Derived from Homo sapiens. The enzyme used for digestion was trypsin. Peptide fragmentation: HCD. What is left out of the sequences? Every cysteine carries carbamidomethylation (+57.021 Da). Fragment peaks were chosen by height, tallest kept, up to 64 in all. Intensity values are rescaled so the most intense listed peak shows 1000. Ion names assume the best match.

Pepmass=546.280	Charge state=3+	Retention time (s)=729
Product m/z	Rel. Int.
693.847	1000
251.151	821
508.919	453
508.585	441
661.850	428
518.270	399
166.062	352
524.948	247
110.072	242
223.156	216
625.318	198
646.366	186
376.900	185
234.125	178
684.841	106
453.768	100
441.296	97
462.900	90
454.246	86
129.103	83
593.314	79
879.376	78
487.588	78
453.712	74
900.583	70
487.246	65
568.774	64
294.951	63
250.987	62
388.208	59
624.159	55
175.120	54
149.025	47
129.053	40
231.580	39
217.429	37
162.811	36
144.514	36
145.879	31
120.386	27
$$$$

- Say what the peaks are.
  110.07: H immonium
175.12: y1
223.16: a2
251.15: b2
388.21: b3
462.90: y11³⁺
508.59: y12³⁺
508.92: y12³⁺ iso1
518.27: y4
524.95: prec-CH4SO³⁺
568.77: y9²⁺
593.31: y10-CH4SO²⁺
625.32: y10²⁺
646.37: y5
661.85: y11-CH4SO²⁺
684.84: y11-H2O²⁺
693.85: y11²⁺

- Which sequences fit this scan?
  * IHHLDDM[+15.9949]LKSQQR, probability 0.99